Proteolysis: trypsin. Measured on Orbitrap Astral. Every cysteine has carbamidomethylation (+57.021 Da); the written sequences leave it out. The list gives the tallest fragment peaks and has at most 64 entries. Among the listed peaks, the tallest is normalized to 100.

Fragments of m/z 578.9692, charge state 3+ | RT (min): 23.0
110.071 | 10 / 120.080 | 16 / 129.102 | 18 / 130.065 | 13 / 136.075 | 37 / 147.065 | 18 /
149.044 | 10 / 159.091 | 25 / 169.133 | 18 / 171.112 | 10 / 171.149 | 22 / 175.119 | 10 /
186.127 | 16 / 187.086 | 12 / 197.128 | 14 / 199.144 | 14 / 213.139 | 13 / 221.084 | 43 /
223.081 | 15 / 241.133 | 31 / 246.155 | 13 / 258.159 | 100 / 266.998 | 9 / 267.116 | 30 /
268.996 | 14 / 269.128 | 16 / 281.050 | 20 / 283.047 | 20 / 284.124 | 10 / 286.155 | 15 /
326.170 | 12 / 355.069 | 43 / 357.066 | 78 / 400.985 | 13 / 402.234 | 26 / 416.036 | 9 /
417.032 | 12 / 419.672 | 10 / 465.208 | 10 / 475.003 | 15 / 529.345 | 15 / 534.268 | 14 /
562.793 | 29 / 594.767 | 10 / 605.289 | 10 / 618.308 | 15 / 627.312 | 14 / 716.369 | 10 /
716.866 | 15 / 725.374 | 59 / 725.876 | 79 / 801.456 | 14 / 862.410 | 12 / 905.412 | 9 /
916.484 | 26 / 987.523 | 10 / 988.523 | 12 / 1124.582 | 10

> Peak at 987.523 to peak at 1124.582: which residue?
Peak-to-peak difference 137.059; matches histidine (H), residue mass 137.059.

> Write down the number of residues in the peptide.
A total of 16 residues.

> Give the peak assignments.
- 175.119: y1 +R
- 246.155: y2 +A
- 529.345: y5 +GLL
- 801.456: y8 +SNA
- 916.484: y9 +D
- 987.523: y10 +A
- 1124.582: y11 +H
- 562.793: y11 2+
- 627.312: y12 2+ +E
- 725.374: y14 2+ +PV
- 286.155: b2 +WV
- 618.308: y12-H2O 2+
- 716.369: y14-H2O 2+
- 716.866: y14-NH3 2+
- 258.159: a2
- 326.170: int PVE
- 534.268: int PVEHA
- 110.071: immonium H
- 159.091: immonium W
- 725.876: y14 2+ M+1
- 988.523: y10 M+1

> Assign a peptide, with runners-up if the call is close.
WVPVEHADSNAGLLAR
Certainty: 0.99

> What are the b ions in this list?
b2.